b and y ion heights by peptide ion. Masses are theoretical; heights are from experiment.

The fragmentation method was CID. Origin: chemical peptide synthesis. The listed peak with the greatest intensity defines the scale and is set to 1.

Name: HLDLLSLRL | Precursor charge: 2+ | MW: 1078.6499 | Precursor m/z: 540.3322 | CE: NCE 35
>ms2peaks
• 251.150(0.500) <b2>
• 288.203(0.030) <y2>
• 366.177(0.140) <b3>
• 401.287(0.030) <y3>
• 474.785(0.210) <b8++>
• 479.261(0.100) <b4>
• 488.319(0.470) <y4>
• 592.345(0.110) <b5>
• 601.403(0.160) <y5>
• 679.377(0.030) <b6>
• 714.487(0.270) <y6>
• 792.461(0.020) <b7>
• 829.514(1.000) <y7>
• 942.598(0.220) <y8>

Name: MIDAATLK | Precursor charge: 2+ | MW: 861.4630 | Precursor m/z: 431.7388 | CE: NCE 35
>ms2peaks
• 245.132(0.210) <b2>
• 260.197(0.010) <y2>
• 360.159(0.030) <b3>
• 361.245(0.020) <y3>
• 503.319(0.050) <y5>
• 618.346(1.000) <y6>
• 731.430(0.190) <y7>

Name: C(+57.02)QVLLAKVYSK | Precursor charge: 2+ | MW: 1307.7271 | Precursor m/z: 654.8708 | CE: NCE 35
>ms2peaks
• 234.145(0.146) <y2>
• 289.096(0.312) <b2>
• 312.689(0.042) <y5++>
• 348.208(0.042) <y6++>
• 388.165(0.396) <b3>
• 397.208(0.188) <y3>
• 404.750(0.021) <y7++>
• 407.236(0.042) <b7++>
• 461.292(0.042) <y8++>
• 496.277(0.188) <y4>
• 501.249(0.167) <b4>
• 510.826(0.104) <y9++>
• 538.302(0.083) <b9++>
• 574.856(0.125) <y10++>
• 581.818(0.271) <b10++>
• 614.333(0.292) <b5>
• 624.372(1.000) <y5>
• 685.370(0.125) <b6>
• 695.409(0.500) <y6>
• 808.493(0.521) <y7>
• 813.465(0.042) <b7>
• 912.534(0.167) <b8>
• 921.577(0.688) <y8>
• 1020.645(0.562) <y9>
• 1075.597(0.188) <b9>
• 1162.629(0.125) <b10>

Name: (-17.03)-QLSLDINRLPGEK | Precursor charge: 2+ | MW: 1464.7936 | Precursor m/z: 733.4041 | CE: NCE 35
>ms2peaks
• 276.155(0.020) <y2>
• 312.155(0.050) <b3>
• 333.177(0.060) <y3>
• 407.233(0.050) <y7++>
• 425.239(0.050) <b4>
• 430.230(0.690) <y4>
• 462.251(0.020) <b8++>
• 463.775(0.550) <y8++>
• 521.288(0.110) <y9++>
• 540.266(0.180) <b5>
• 543.314(0.090) <y5>
• 577.830(0.070) <y10++>
• 621.346(0.130) <y11++>
• 653.350(0.020) <b6>
• 699.415(0.140) <y6>
• 813.458(0.350) <y7>
• 923.495(0.390) <b8>
• 926.542(0.190) <y8>
• 1036.579(1.000) <b9>
• 1041.569(0.170) <y9>
• 1133.631(0.020) <b10>
• 1154.653(0.010) <y10>
• 1190.653(0.080) <b11>
• 1319.695(0.260) <b12>

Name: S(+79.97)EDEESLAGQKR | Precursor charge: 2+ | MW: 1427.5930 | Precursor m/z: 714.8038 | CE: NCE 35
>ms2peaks
• 297.048(0.010) <b2>
• 303.214(0.060) <y2>
• 380.227(0.080) <y7++>
• 412.075(0.040) <b3>
• 431.272(0.070) <y3>
• 444.749(0.100) <y8++>
• 488.294(0.490) <y4>
• 509.270(1.000) <y9++>
• 541.118(0.060) <b4>
• 559.331(0.510) <y5>
• 566.783(0.790) <y10++>
• 627.748(0.020) <b11++>
• 631.305(0.670) <y11++>
• 670.160(0.150) <b5>
• 672.415(0.180) <y6>
• 759.447(0.460) <y7>
• 870.276(0.020) <b7>
• 888.490(0.240) <y8>
• 941.314(0.020) <b8>
• 998.335(0.030) <b9>
• 1017.532(0.080) <y9>
• 1126.394(0.010) <b10>
• 1132.559(0.020) <y10>
• 1254.489(0.030) <b11>

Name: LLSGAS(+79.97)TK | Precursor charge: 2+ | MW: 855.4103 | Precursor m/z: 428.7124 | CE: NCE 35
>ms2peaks
• 147.113(0.060) <y1>
• 227.175(0.440) <b2>
• 243.602(0.010) <y4++>
• 248.160(0.020) <y2>
• 314.207(0.070) <b3>
• 315.628(0.200) <y6++>
• 371.229(0.070) <b4>
• 372.170(0.800) <y7++>
• 415.159(0.010) <y3>
• 609.264(0.010) <b6>
• 630.249(1.000) <y6>
• 710.312(0.070) <b7>
• 743.333(0.150) <y7>

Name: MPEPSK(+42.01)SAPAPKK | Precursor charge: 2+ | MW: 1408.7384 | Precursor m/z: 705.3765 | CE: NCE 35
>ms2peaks
• 229.101(0.030) <b2>
• 275.208(0.010) <y2>
• 358.143(0.370) <b3>
• 372.261(0.210) <y3>
• 434.766(0.010) <y8++>
• 443.298(0.020) <y4>
• 478.282(0.030) <y9++>
• 519.750(0.020) <b10++>
• 526.809(0.480) <y10++>
• 540.350(0.240) <y5>
• 542.228(0.010) <b5>
• 568.276(0.010) <b11++>
• 591.330(0.130) <y11++>
• 611.388(0.090) <y6>
• 632.324(0.030) <b12++>
• 639.856(0.520) <y12++>
• 698.420(0.150) <y7>
• 712.333(0.020) <b6>
• 799.365(0.030) <b7>
• 868.525(0.050) <y8>
• 870.403(0.130) <b8>
• 955.557(0.050) <y9>
• 967.455(0.010) <b9>
• 1038.492(0.360) <b10>
• 1052.610(1.000) <y10>
• 1181.652(0.130) <y11>
• 1263.640(0.100) <b12>
• 1278.705(0.070) <y12>

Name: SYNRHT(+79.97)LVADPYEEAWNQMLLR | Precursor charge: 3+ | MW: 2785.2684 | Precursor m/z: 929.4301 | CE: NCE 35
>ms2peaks
• 288.203(0.070) <y2>
• 330.697(0.010) <y5++>
• 401.287(0.110) <y3>
• 420.163(0.030) <b6++>
• 476.705(0.050) <b7++>
• 480.758(0.020) <y7++>
• 521.247(0.010) <b4>
• 526.240(0.170) <b8++>
• 532.328(0.200) <y4>
• 561.758(0.150) <b9++>
• 580.798(0.010) <y9++>
• 619.272(0.510) <b10++>
• 645.319(0.020) <y10++>
• 658.306(0.030) <b5>
• 660.386(0.200) <y5>
• 667.798(0.040) <b11++>
• 726.851(0.140) <y11++>
• 749.330(0.110) <b12++>
• 774.429(0.620) <y6>
• 775.377(1.000) <y12++>
• 813.851(0.200) <b13++>
• 832.891(0.060) <y13++>
• 839.320(0.040) <b6>
• 868.409(0.090) <y14++>
• 878.372(0.250) <b14++>
• 913.891(0.320) <b15++>
• 917.943(0.080) <y15++>
• 952.404(0.060) <b7>
• 960.508(0.690) <y7>
• 974.485(0.040) <y16++>
• 1006.931(0.100) <b16++>
• 1031.546(0.400) <y8>
• 1051.472(0.130) <b8>
• 1063.952(0.070) <b17++>
• 1064.992(0.080) <y17++>
• 1122.509(0.130) <b9>
• 1127.981(0.170) <b18++>
• 1133.522(0.030) <y18++>
• 1160.588(0.270) <y9>
• 1193.502(0.180) <b19++>
• 1211.572(0.010) <y19++>
• 1237.536(0.520) <b10>
• 1250.044(0.180) <b20++>
• 1289.631(0.180) <y10>
• 1306.586(0.280) <b21++>
• 1452.694(0.040) <y11>
• 1497.652(0.010) <b12>
• 1549.747(0.440) <y12>
• 1664.774(0.070) <y13>
• 1735.811(0.080) <y14>
• 1834.879(0.010) <y15>

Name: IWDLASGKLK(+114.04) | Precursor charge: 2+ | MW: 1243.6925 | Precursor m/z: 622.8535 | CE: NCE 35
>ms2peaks
• 261.156(0.160) <y1>
• 300.171(0.260) <b2>
• 374.240(0.150) <y2>
• 415.198(0.530) <b3>
• 415.758(0.080) <y7++>
• 473.272(0.010) <y8++>
• 502.335(0.120) <y3>
• 528.282(0.170) <b4>
• 559.356(0.570) <y4>
• 566.311(0.180) <y9++>
• 599.319(0.380) <b5>
• 646.388(1.000) <y5>
• 686.351(0.140) <b6>
• 717.425(0.730) <y6>
• 743.372(0.040) <b7>
• 830.509(0.220) <y7>
• 871.467(0.090) <b8>
• 945.536(0.550) <y8>
• 984.551(0.230) <b9>
• 1131.616(0.010) <y9>

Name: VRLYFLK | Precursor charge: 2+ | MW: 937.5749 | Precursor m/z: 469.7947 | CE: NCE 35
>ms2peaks
• 147.113(0.110) <y1>
• 256.177(0.030) <b2>
• 260.197(0.060) <y2>
• 340.200(0.020) <b5++>
• 369.261(0.010) <b3>
• 407.265(0.050) <y3>
• 420.261(0.010) <y6++>
• 532.324(0.100) <b4>
• 570.329(0.020) <y4>
• 679.393(0.470) <b5>
• 683.413(0.070) <y5>
• 792.477(1.000) <b6>